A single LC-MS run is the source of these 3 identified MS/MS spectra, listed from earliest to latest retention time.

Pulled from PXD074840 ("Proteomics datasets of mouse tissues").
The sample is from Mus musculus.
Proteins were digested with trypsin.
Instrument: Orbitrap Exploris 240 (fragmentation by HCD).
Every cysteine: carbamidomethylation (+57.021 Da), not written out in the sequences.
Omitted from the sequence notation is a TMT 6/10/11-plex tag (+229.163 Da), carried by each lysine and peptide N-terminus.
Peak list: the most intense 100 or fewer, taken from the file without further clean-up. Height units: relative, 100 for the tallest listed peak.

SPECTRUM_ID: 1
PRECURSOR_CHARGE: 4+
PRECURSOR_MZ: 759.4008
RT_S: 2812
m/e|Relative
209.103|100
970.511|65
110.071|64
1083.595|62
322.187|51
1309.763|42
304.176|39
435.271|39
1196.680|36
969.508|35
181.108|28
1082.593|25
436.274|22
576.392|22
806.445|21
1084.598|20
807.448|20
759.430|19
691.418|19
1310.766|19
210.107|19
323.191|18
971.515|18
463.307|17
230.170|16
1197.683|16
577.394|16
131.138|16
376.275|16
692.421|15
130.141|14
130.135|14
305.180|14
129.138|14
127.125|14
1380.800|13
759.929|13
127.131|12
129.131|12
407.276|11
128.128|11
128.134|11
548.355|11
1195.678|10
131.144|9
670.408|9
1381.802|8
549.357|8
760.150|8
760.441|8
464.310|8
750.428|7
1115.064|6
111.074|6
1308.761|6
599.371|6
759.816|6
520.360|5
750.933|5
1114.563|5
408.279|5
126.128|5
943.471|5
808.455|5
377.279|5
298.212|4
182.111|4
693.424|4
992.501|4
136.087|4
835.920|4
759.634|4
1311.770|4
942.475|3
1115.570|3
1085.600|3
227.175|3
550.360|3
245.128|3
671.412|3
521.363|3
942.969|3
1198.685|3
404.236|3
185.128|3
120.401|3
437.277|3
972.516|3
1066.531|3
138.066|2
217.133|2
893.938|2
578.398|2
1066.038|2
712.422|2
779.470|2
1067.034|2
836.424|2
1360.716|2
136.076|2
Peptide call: LGAQAHPFVVDCSQREEIYSAAK
Confidence: fairly high
PTMs: only the fixed ones; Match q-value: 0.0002
Fragment matches:
- 110.071: immonium H
- 111.074: immonium H M+1
- 126.128: reporter ion
- 127.125: reporter ion
- 127.131: reporter ion
- 128.128: reporter ion
- 128.134: reporter ion
- 129.131: reporter ion
- 129.138: reporter ion
- 130.135: reporter ion
- 130.141: reporter ion
- 131.138: reporter ion
- 131.144: reporter ion
- 136.076: immonium Y
- 230.170: whole tag
- 376.275: y1
- 377.279: y1 M+1
- 404.236: b6^2
- 599.371: b4
- 670.408: b5
- 671.412: b5 M+1
- 750.428: y5-H2O
- 835.920: y12^2
- 836.424: y12^2 M+1
- 992.501: y15^2
- 1066.038: y16^2
- 1066.531: y16^2 M+1
- 1067.034: y16^2 M+2
- 1114.563: y17^2
- 1115.064: y17^2 M+1
- 1115.570: y17^2 M+2

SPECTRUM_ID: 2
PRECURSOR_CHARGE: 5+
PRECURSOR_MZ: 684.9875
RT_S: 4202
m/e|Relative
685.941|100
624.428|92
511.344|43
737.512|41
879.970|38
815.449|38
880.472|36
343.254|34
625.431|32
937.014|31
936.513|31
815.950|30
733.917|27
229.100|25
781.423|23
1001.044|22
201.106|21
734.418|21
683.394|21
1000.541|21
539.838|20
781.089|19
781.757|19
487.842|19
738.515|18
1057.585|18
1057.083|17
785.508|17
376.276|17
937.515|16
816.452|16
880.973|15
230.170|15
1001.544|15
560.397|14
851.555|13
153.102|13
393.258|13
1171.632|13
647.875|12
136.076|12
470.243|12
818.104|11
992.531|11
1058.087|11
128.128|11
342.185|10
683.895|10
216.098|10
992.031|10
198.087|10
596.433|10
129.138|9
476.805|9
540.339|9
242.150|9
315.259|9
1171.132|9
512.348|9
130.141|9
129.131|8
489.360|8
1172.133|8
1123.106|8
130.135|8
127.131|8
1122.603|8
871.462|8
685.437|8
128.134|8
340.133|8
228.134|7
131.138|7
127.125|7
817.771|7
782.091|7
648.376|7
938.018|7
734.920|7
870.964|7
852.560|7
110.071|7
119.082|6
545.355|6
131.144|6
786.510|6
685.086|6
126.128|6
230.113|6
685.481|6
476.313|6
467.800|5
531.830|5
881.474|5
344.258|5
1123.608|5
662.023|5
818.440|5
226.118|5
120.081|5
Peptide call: IPALLNTQPMLQLEYTATDRHPQALK
Confidence: high
PTMs: only the fixed ones; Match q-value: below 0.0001
Fragment matches:
- 110.071: immonium H
- 126.128: reporter ion
- 127.125: reporter ion
- 127.131: reporter ion
- 128.128: reporter ion
- 128.134: reporter ion
- 129.131: reporter ion
- 129.138: reporter ion
- 130.135: reporter ion
- 130.141: reporter ion
- 131.138: reporter ion
- 131.144: reporter ion
- 136.076: immonium Y
- 198.087: internal NT-H2O
- 201.106: internal PM-CO
- 216.098: internal NT
- 226.118: internal QP
- 228.134: internal LN
- 229.100: internal PM
- 230.113: internal TQ
- 230.170: whole tag
- 242.150: internal LQ
- 315.259: a1
- 342.185: internal PML
- 343.254: b1
- 344.258: b1 M+1
- 376.276: y1
- 393.258: y5^2
- 470.243: internal QPML
- 489.360: y2
- 511.344: b3
- 512.348: b3 M+1
- 539.838: y7^2
- 540.339: y7^2 M+1
- 560.397: y3
- 596.433: a4
- 624.428: b4
- 625.431: b4 M+1
- 647.875: y9^2
- 648.376: y9^2 M+1
- 733.917: y11^2
- 734.418: y11^2 M+1
- 734.920: y11^2 M+2
- 737.512: b5
- 738.515: b5 M+1
- 781.089: y18^3
- 781.423: y18^3 M+1
- 781.757: y18^3 M+2
- 782.091: y18^3 M+3
- 785.508: y5
- 786.510: y5 M+1
- 815.449: y12^2
- 815.950: y12^2 M+1
- 816.452: y12^2 M+2
- 851.555: b6
- 852.560: b6 M+1
- 870.964: y13-H2O^2
- 871.462: y13-NH3^2
- 879.970: y13^2
- 880.472: y13^2 M+1
- 880.973: y13^2 M+2
- 881.474: y13^2 M+3
- 936.513: y14^2
- 937.014: y14^2 M+1
- 937.515: y14^2 M+2
- 938.018: y14^2 M+3
- 992.031: y15-NH3^2
- 992.531: y15-NH3^2 M+1
- 1000.541: y15^2
- 1001.044: y15^2 M+1
- 1001.544: y15^2 M+2
- 1057.083: y16^2
- 1057.585: y16^2 M+1
- 1058.087: y16^2 M+2
- 1122.603: y17^2
- 1123.106: y17^2 M+1
- 1123.608: y17^2 M+2
- 1171.132: y18^2
- 1171.632: y18^2 M+1
- 1172.133: y18^2 M+2

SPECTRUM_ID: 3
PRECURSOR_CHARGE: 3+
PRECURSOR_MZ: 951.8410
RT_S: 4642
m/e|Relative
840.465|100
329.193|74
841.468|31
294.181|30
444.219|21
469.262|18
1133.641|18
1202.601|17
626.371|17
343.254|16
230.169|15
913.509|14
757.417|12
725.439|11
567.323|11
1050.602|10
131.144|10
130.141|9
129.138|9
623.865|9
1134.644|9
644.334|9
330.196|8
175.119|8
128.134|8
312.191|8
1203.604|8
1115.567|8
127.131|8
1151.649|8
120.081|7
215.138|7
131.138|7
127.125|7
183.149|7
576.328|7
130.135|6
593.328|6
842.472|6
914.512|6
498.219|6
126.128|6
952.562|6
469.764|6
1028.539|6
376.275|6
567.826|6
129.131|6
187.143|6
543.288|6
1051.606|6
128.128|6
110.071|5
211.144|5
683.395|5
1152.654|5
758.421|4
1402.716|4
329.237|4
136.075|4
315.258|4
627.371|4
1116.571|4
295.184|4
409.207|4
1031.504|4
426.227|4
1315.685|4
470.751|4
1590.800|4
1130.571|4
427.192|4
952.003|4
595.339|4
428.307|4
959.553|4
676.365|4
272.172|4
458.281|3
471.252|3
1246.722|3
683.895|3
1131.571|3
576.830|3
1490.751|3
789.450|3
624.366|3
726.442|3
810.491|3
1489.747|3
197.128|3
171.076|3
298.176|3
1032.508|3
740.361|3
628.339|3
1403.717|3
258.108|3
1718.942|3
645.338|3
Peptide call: VEPGSTCAVFGLGGVGLAVIM[Oxidation]GCK
Confidence: fairly high
PTMs: oxidation on M21; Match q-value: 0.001
Fragment matches:
- 120.081: immonium F
- 126.128: reporter ion
- 127.125: reporter ion
- 127.131: reporter ion
- 128.128: reporter ion
- 128.134: reporter ion
- 129.131: reporter ion
- 129.138: reporter ion
- 130.135: reporter ion
- 130.141: reporter ion
- 131.138: reporter ion
- 131.144: reporter ion
- 230.169: whole tag
- 329.237: b1
- 376.275: y1
- 458.281: b2
- 593.328: y3
- 676.365: y4-CH4SO
- 740.361: y4
- 789.450: y5-CH4SO
- 959.553: y7-CH4SO
- 1031.504: b8
- 1032.508: b8 M+1
- 1130.571: b9
- 1131.571: b9 M+1
Likely co-fragmented peptide: IPADVDPLTITSSLSSDGVLTVNGPR/3 at m/z 951.85, with y1 175.119, y2 272.172, y3 329.193, b4 626.371, b5 725.439, b6 840.465, b8 1050.602, b9 1151.649